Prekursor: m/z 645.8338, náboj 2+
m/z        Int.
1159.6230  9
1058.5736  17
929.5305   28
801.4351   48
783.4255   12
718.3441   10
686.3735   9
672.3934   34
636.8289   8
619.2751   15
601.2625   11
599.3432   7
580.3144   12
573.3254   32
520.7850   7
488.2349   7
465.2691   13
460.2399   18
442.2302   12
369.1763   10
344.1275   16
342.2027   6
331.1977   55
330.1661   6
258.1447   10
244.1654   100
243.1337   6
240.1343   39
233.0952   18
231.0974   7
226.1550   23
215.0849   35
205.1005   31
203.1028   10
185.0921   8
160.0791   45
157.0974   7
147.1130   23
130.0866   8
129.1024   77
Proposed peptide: MTEKEVLESPK
Conf.: 99%
Lower-ranked matches: none found
Chemical formula: C55H95N13O20S
Error: -0.5 ppm
Matched intensity: 92%
Measured neutral mass: 1289.653 Da
Peak identities:
y1-H2O: 129.1024
y1-NH3: 130.0866
y1: 147.1130
int(SP-CO): 157.0974
int(SP): 185.0921
int(TE-CO): 203.1028
a2: 205.1005
b2-H2O: 215.0849
y2-H2O: 226.1550
int(TE): 231.0974
b2: 233.0952
int(EK-H2O): 240.1343
int(LE): 243.1337
y2: 244.1654
int(EK): 258.1447
int(LES): 330.1661
y3: 331.1977
int(EVL): 342.2027
b3-H2O: 344.1275
y4-H2O: 442.2302
y4: 460.2399
y8(2+): 465.2691
int(TEKE): 488.2349
y9-H2O(2+): 520.7850
y5: 573.3254
y10(2+): 580.3144
b5-H2O: 601.2625
b5: 619.2751
parent-H2O(2+): 636.8289
y6: 672.3934
b6: 718.3441
y7-H2O: 783.4255
y7: 801.4351
y8: 929.5305
y9: 1058.5736
y10: 1159.6230

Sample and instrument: Note that fragmentation was by HCD. Sample: chemically synthesised peptides.